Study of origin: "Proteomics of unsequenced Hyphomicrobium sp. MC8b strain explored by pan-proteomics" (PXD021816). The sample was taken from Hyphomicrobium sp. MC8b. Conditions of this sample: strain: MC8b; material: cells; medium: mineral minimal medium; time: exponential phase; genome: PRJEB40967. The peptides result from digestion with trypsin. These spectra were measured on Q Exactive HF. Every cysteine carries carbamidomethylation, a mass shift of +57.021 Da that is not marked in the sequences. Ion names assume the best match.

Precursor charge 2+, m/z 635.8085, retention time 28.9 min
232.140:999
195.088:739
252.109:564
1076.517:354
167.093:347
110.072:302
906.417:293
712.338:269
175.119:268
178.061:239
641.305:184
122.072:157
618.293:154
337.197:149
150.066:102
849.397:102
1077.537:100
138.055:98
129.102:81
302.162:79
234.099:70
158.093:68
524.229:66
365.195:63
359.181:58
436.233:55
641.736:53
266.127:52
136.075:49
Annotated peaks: y1 +R (175.119), y2 +G (232.140), y5 +FFD (641.305), y6 +A (712.338), y7 +H (849.397), y8 +G (906.417), y10 +GL (1076.517), b2 +GH (195.088), b3 +G (252.109), b4 +L (365.195), y1-NH3 (158.093), b3-H2O (234.099), a2 (167.093), a4 (337.197), H immonium (110.072)
Top candidate: GHGLGHAFFDGR
Certainty: 99%
Mods: none
Share of listed intensity explained: 78%
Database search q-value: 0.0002
Protein match: N-acetyltransferase domain-containing protein (SAMN04488557_4083, A0A1I7NWK7)
Observed mass: 1269.602 Da
Order not fixed by the main ion series: G1-H2, F8-D10